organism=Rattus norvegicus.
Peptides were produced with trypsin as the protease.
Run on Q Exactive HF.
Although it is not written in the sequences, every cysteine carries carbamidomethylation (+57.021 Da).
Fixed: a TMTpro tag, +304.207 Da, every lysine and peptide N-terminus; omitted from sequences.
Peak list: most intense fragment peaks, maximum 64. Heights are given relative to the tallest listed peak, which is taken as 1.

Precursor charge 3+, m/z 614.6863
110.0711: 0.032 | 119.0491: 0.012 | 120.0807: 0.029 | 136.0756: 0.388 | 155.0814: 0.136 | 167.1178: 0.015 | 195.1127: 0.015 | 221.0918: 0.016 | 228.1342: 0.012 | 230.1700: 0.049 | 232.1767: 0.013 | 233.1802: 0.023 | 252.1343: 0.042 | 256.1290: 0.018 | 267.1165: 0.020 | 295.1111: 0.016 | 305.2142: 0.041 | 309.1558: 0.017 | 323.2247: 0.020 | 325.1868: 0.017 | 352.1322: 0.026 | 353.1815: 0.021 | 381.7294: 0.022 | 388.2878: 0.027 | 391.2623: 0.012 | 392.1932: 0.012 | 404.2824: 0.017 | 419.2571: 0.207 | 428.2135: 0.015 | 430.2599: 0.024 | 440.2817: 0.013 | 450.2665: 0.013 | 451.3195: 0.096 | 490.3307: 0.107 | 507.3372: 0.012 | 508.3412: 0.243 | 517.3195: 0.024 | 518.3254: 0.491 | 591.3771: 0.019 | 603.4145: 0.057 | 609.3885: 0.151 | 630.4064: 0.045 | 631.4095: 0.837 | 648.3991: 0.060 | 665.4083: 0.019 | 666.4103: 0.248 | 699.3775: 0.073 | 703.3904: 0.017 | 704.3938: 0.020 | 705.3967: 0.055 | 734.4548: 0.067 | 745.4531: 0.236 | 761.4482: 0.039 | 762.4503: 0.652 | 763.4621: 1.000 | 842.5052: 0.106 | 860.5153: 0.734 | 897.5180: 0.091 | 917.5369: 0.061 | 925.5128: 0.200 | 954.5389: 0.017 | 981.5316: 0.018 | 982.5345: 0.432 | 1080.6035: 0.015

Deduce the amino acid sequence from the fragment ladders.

The precursor at m/z 614.6863 with charge 3+ has a neutral mass of 1841.037 Da.

y series, reading in from the C-terminus, initial value water plus a proton (19.018):
y1 451.3195: +432.3017 = K(+304.21)
y2 508.3412: +57.0217 = G
y3 609.3885: +101.0473 = T
y4 666.4103: +57.0218 = G
y5 763.4621: +97.0518 = P
y6 860.5153: +97.0532 = P
y7 917.5369: +57.0216 = G
y8 1080.6035: +163.0666 = Y
Gap between the last y ion and the whole peptide (MH+): 761.44 = a gap, left open

b series, N-terminal residue first, counted from a proton (1.007):
b1 419.2571: +418.2498 = N with the terminal +304.21
b2 518.3254: +99.0683 = V
b3 631.4095: +113.0841 = L/I
b4 762.4503: +131.0408 = M
b5 925.5128: +163.0625 = Y
b6 982.5345: +57.0217 = G

The peptide that matches is NVLMYGPPGTGK, with a calculated mass of 1841.037 Da. Caveat: nothing in these steps tells L from I.

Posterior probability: 0.99
Annotation: 451.3195 -> y1 +K; 508.3412 -> y2 +G; 609.3885 -> y3 +T; 666.4103 -> y4 +G; 763.4621 -> y5 +P; 860.5153 -> y6 +P; 917.5369 -> y7 +G; 1080.6035 -> y8 +Y; 419.2571 -> b1 +N; 518.3254 -> b2 +V; 631.4095 -> b3 +L; 762.4503 -> b4 +M; 925.5128 -> b5 +Y; 982.5345 -> b6 +G; 591.3771 -> y3-H2O; 648.3991 -> y4-H2O; 745.4531 -> y5-H2O; 842.5052 -> y6-H2O; 450.2665 -> y7-H2O^2; 703.3904 -> y11-H2O^2; 391.2623 -> a1; 490.3307 -> a2; 603.4145 -> a3; 734.4548 -> a4; 897.5180 -> a5; 954.5389 -> a6; 155.0814 -> internal GP; 167.1178 -> internal PP-CO; 195.1127 -> internal PP; 221.0918 -> internal YG; 252.1343 -> internal GPP; 256.1290 -> internal PGT; 267.1165 -> internal MY-CO; 295.1111 -> internal MY; 309.1558 -> internal GPPG; 352.1322 -> internal MYG; 353.1815 -> internal PPGT; 136.0756 -> Y immonium; 305.2142 -> cleaved tag